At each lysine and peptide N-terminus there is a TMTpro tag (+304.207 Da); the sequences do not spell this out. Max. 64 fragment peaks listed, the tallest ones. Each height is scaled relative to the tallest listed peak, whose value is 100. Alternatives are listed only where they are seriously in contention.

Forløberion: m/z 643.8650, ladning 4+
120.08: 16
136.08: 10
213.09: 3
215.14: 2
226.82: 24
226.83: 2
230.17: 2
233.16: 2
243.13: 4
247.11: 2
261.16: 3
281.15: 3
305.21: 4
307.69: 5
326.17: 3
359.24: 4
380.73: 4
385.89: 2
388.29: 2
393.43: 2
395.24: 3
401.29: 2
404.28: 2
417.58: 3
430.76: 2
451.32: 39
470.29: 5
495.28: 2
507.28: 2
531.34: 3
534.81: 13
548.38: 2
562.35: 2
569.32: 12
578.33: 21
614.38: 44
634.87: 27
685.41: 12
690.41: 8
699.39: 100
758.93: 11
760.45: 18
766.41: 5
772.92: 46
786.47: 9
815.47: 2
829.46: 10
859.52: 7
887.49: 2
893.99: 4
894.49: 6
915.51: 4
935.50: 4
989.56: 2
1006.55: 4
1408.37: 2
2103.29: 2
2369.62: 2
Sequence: SDKESLEFLETAYK
Chance of being right: 0.99
Calculated mass: 2571.4254 Da
Precursor mass error: +2.1 ppm
Share of listed intensity explained: 75%
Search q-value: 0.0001
Protein's organism: Bdellovibrio bacteriovorus
Observed mass: 2571.431 Da
Order taken from the database: S1-D2
Interpreted peaks: 699.39 b7++, 772.92 b8++, 614.38 y2, 451.32 y1, 634.87 b6++, 578.33 b5++, 120.08 imm. F, 534.81 b4++, 685.41 y3, 569.32 b5-H2O++, 136.08 imm. Y, 829.46 b9++, 786.47 y4, 894.49 b10++ 13C, 470.29 b3++, 307.69 y2++, 305.21 tag ion, 243.13 int. LE, 935.50 b11-H2O++, 893.99 b10++, 915.51 y5, 261.16 int. FL, 215.14 int. LE-CO, 507.28 b2, 233.16 int. FL-CO, 562.35 int. KE

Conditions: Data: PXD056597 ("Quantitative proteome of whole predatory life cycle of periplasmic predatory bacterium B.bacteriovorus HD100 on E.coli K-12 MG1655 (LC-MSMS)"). The sample derives from Bdellovibrio bacteriovorus HD100. Protease for the digest: trypsin. The peptides were measured on Orbitrap Fusion Lumos.